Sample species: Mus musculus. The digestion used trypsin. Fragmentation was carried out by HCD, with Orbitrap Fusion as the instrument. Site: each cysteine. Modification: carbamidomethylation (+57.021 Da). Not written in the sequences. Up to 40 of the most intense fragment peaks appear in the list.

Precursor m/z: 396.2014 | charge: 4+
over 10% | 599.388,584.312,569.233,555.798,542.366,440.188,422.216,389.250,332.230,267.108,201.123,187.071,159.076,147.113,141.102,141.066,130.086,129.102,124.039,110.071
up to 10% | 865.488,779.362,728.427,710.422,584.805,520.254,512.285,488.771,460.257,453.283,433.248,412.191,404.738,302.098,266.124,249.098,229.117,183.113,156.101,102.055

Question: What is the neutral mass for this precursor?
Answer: First m/z − 1.00728, then × 4: 1580.776 Da.

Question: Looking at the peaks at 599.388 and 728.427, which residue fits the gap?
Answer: The gap equals 129.039 and corresponds to glutamate (E), which has a residue mass of 129.043.

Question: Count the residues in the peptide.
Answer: A total of 13 residues.

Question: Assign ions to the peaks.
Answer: [(102.055, "E immonium"), (110.071, "H immonium"), (129.102, "y(1)-H2O"), (130.086, "y(1)-NH3"), (147.113, "y(1)"), (159.076, "a(2)"), (187.071, "b(2)"), (302.098, "b(3)"), (389.250, "y(2)"), (433.248, "y(6)++"), (440.188, "internal SSQH"), (453.283, "internal PLK[GG]"), (584.312, "y(9)++"), (599.388, "y(4)"), (710.422, "y(5)-H2O"), (728.427, "y(5)"), (865.488, "y(6)")]

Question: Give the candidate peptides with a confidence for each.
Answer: GEDLSSQHEPLK[GG]K
Chance of being right: 99%

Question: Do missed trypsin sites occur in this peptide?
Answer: Zero missed sites.

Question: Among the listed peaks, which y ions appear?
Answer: y1, y2, y4, y5, y6 and y9.

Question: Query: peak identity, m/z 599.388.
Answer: The annotation at m/z 599.388 is y(4), which stands for the last 4 residues (PLKK), charge 1+.

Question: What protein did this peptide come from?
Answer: Solute carrier organic anion transporter family member 2B1 (Slco2b1, Q8BXB6), residues 317 to 329.